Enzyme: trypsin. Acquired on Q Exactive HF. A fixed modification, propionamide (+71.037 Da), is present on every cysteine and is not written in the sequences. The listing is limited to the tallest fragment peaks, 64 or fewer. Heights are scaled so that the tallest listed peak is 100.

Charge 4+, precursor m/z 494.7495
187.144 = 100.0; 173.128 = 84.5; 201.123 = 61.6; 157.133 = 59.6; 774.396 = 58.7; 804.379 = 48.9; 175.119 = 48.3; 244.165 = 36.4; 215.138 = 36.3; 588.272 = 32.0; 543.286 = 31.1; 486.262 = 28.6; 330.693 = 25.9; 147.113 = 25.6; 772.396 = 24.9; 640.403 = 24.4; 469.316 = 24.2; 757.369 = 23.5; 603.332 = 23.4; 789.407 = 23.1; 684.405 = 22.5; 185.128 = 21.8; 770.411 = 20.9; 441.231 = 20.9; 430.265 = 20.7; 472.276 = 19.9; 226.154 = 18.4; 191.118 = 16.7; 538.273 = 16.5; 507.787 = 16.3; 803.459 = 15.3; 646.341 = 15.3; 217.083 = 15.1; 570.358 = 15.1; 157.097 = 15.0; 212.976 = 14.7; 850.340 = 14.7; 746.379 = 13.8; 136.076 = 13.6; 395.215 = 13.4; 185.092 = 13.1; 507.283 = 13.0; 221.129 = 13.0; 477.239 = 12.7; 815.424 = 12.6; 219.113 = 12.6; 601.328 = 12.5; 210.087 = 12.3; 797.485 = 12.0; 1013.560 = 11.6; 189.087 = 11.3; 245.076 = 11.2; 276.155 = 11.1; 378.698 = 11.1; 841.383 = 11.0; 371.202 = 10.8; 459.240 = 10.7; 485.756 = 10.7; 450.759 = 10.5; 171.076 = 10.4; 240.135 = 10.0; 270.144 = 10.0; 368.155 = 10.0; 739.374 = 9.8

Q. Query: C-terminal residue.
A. Lysine, written K.

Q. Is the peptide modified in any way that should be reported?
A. Yes, this peptide has oxidation on M6.

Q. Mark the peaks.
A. y1+ +K at 147.113; y2+ +P at 244.165; y4+ +PK at 469.316; y5+ +T at 570.358; y6+ +N at 684.405; y7+ +I at 797.485; y9+ +TD at 1013.560; y9++ at 507.283; b5+ at 588.272; b6++ +M[Oxidation] at 368.155; b7+ +D at 850.340; y2-H2O+ at 226.154; y9++ isotope at 507.787

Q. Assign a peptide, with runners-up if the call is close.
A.
  RSESQM[Oxidation]DITDINTPKPK - secure

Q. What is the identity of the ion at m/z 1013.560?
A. m/z 1013.560 is due to y9+, that is, the last 9 residues (TDINTPKPK), charge 1+.

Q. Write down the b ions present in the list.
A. b5, b6 and b7.

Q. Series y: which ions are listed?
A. y1, y2, y4, y5, y6, y7 and y9.

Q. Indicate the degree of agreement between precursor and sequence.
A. The theoretical value, m/z 494.7493, yields a relative error of +0.4 ppm.